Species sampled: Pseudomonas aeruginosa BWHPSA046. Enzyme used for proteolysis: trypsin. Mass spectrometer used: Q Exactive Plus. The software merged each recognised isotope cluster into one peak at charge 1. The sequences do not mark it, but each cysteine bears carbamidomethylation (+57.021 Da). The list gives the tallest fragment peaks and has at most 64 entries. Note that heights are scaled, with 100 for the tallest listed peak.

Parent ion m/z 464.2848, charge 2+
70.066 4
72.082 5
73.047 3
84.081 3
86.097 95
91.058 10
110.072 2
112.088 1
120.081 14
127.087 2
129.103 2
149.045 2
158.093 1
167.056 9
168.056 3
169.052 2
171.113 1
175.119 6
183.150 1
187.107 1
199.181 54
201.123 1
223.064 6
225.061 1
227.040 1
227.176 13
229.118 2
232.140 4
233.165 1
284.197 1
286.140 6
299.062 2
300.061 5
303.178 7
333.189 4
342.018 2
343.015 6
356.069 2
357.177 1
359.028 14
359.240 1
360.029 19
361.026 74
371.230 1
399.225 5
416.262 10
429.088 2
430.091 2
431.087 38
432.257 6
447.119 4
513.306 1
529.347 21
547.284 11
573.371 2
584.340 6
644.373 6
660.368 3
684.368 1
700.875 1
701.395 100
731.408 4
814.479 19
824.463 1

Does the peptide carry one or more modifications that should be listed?
No modifications to list.

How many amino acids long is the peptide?
9 amino acid residues.

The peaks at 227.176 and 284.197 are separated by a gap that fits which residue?
It works out to 57.021, which fits glycine (G) (residue mass 57.021).

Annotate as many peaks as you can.
86.097 -> imm. L/I, 112.088 -> imm. R-NH3, 158.093 -> y1-NH3, 171.113 -> int(LG), 175.119 -> y1, 199.181 -> a2, 201.123 -> int(DL-CO), 227.176 -> b2, 229.118 -> int(DL), 232.140 -> y2, 284.197 -> b3, 286.140 -> int(LGD), 303.178 -> y3, 371.230 -> a4, 399.225 -> b4, 416.262 -> y4, 529.347 -> y5, 644.373 -> y6, 684.368 -> y7-NH3, 701.395 -> y7, 814.479 -> y8

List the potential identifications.
LLGDLLAGR
Confidence in the match: 99%

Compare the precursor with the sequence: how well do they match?
Error +0.1 ppm vs. calculated m/z 464.2847.

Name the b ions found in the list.
b2, b3 and b4.